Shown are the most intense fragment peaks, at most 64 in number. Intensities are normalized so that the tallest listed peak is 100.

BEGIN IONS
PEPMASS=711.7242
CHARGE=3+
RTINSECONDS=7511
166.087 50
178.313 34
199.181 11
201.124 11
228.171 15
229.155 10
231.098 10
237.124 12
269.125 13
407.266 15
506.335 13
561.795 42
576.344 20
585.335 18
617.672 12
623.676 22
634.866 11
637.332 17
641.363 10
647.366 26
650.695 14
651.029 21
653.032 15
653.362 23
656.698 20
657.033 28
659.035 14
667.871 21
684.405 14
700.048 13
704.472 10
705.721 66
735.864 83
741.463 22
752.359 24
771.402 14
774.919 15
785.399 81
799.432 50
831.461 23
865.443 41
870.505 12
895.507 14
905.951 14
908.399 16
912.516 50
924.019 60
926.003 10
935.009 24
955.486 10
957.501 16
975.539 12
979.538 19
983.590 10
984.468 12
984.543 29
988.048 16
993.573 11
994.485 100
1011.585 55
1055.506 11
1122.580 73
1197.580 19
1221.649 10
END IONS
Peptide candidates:
1) GTQGKIVDLVKELDRDTVF [99%]
Elemental formula: C94H157N25O31 | Backbone bonds with an ion: 15 of 18 | Species: Homo sapiens | Termini: one end was not made by the enzyme | Order not fixed by the main ion series: G1-T2, R15-T17
Identified fragments:
* 994.485 = y8
* 1122.580 = y9
* 705.721 = parent-H2O^3+
* 924.019 = y16^2+
* 1011.585 = b10
* 799.432 = b8
* 166.087 = y1
* 912.516 = b9
* 561.795 = y9^2+
* 865.443 = y7
* 984.543 = b18^2+
* 935.009 = b17^2+
* 752.359 = y6
* 831.461 = y14^2+
* 667.871 = y11^2+
* 979.538 = y17-NH3^2+
* 585.335 = b6
* 637.332 = y5
* 988.048 = y17^2+
* 774.919 = y13^2+
* 228.171 = internal-VK
* 684.405 = b7
* 895.507 = y15^2+
* 659.035 = y17^3+
* 269.125 = b3-H2O
* 975.539 = b18-H2O^2+
* 634.866 = b12^2+
* 993.573 = b10-H2O
* 201.124 = internal-TV
* 983.590 = a10
* 926.003 = b17-H2O^2+
* 1221.649 = y10

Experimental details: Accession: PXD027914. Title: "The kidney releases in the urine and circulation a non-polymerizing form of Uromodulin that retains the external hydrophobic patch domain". This one is from Homo sapiens. Recorded for this sample: method: Orbitrap Fusion Lumos, chymotrypsin digest, EThcD. The proteins underwent chymotrypsin digestion. Spectra were acquired by HCD fragmentation.